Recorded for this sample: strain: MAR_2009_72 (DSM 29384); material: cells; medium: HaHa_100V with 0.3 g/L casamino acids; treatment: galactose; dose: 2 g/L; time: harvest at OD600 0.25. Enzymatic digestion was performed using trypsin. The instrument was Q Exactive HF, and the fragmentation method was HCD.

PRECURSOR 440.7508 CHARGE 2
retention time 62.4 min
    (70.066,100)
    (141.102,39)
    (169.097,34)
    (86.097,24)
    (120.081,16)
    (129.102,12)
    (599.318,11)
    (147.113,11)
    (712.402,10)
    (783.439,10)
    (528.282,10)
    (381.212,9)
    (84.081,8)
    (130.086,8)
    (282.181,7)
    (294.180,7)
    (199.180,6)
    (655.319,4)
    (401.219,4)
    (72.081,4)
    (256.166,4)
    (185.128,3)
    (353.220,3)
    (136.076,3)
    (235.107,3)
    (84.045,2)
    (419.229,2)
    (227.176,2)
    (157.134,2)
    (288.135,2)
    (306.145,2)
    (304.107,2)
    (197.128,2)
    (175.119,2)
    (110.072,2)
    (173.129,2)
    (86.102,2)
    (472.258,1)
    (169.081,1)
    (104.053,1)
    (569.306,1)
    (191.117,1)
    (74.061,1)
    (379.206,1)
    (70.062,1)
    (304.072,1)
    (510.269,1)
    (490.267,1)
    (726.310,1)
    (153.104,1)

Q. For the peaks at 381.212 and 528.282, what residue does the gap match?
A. Gap 147.070: phenylalanine (F), residue mass 147.068.

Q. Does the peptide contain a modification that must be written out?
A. None to report.

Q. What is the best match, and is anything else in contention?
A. PALAFSFK
Confidence in the match: 0.99
Alternative assignments: none

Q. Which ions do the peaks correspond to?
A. y1 at 147.11 | y2 at 294.18 | y3 at 381.21 | y4 at 528.28 | y5 at 599.32 | y6 at 712.40 | y7 at 783.44 | b2 at 169.10 | b3 at 282.18 | b4 at 353.22 | y1-H2O at 129.10 | y1-NH3 at 130.09 | y4-H2O at 510.27 | b6-H2O at 569.31 | a2 at 141.10 | int(AL-CO) at 157.13 | int(AL) at 185.13 | int(FS) at 235.11 | int(ALA) at 256.17 | int(AFS-H2O) at 288.14 | int(AFS) at 306.15 | int(LAFS) at 419.23 | imm(P) at 70.07 | imm(K-NH3) at 84.08 | imm(L/I) at 86.10 | imm(F) at 120.08

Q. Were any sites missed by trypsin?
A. None.